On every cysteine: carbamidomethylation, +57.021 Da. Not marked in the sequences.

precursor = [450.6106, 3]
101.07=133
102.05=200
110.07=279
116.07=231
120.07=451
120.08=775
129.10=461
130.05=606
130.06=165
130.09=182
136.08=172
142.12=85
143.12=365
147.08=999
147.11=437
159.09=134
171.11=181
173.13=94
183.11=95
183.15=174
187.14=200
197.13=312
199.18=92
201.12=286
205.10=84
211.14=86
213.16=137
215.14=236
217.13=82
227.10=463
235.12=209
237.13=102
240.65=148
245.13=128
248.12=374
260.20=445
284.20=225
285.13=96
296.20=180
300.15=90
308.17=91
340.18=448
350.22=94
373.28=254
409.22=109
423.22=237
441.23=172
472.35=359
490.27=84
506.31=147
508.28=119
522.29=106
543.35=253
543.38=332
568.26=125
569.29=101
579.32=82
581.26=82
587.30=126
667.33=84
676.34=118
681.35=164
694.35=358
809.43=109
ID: LGHTVADLAVILK
P(correct): 0.99
Modifications: none; Calculated mass: 1348.8078 Da; Intensity explained: 33%; Peptide ends: one end was not made by the enzyme
Marked peaks: immonium H at 110.07, y(1)-H2O at 129.10, y(1)-NH3 at 130.09, a(2) at 143.12, y(1) at 147.11, b(2) at 171.11, y(3)^2+ at 187.14, y(2) at 260.20, internal-LAV at 284.20, internal-ADL at 300.15, b(3) at 308.17, y(3) at 373.28, b(4) at 409.22, y(4) at 472.35, b(5)-H2O at 490.27, b(5) at 508.28, y(5) at 543.38, b(6) at 579.32, b(7)-H2O at 676.34, b(7) at 694.35

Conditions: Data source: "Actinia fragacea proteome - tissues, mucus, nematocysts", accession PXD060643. Taxonomy: Actinia fragacea. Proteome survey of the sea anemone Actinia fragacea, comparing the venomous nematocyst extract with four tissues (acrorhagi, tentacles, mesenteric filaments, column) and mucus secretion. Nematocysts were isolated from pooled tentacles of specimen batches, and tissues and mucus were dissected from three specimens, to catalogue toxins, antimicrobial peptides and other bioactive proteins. Experimental condition: extract: SDT buffer protein extract, trypsin digest. Proteins were subjected to digestion with trypsin. Instrument used: Q Exactive HF.